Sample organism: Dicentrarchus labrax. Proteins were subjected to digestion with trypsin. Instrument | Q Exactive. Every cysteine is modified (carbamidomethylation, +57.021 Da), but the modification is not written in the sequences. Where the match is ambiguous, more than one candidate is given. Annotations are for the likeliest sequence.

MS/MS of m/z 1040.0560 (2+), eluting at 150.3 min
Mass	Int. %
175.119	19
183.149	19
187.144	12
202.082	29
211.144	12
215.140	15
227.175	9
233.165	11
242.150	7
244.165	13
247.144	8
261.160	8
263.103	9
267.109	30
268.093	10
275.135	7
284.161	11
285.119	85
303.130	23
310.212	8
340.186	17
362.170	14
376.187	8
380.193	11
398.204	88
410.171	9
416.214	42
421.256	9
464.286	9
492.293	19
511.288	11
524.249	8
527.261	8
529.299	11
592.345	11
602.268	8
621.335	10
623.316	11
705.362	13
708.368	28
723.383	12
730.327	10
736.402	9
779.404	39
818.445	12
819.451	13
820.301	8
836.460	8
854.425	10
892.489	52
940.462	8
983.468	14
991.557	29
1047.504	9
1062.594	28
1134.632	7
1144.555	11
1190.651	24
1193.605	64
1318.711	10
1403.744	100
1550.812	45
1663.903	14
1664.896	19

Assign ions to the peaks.
  464.286 y4
  592.345 y5
  723.383 y6
  854.425 y7
  983.468 y8
  1193.605 y10
  1403.744 y12
  1550.812 y13
  1663.903 y14
  202.082 b2
  303.130 b3
  416.214 b4
  529.299 b5
  285.119 b3-18
  398.204 b4-18
  511.288 b5-18
  275.135 a3
  183.149 PL-28 internal
  187.144 TI-28 internal
  211.144 PL internal
  215.140 TI internal
  227.175 II internal
  233.165 IF-28 internal
  261.160 IF internal
  340.186 PLE internal
  602.268 PLEMM internal
  730.327 PLEMMQ internal
  1664.896 y14+i

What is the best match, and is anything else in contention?
NSTIIFPLPLEMMQGFIK
Confidence: 99%
Next best: none found
Looks chimeric with: VFDFLTLLQCCPTSDGAGAAVLASEAFVR (3+), giving y1 175.119, b2 247.144, b3 362.170, y3 421.256, y4 492.293, y5 621.335, y6 708.368, y7 779.404, b7 836.460, y8 892.489, y9 991.557, y10 1062.594, y12 1190.651, y14 1318.711